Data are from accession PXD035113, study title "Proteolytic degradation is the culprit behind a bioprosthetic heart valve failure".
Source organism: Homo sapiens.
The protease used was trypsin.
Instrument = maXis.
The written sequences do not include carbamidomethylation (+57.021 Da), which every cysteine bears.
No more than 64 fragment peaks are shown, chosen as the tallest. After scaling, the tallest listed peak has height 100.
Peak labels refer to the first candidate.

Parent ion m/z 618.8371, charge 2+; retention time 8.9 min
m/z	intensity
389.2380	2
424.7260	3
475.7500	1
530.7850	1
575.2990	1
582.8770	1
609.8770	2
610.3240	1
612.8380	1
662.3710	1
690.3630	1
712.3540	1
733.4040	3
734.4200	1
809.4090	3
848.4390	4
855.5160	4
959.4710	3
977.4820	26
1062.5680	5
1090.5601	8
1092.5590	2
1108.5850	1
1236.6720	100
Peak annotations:
389.2380: y3 +ELK
575.2990: y5 +AD
712.3540: y6 +H
809.4090: y7 +P
662.3710: b6
733.4040: b7 +A
848.4390: b8 +D
424.7260: b8++
977.4820: b9 +E
1090.5601: b10 +L
959.4710: b9-H2O
1062.5680: a10
610.3240: p-NH3++
1236.6720: p
Proposed peptides:
  ASLRPHADELK - 99%
Modifications: none | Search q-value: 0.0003 | Taxon: Homo sapiens | Observed mass: 1235.660 Da | Peptide ends: one end was not made by the enzyme | Stretches of unproven order: A1-R4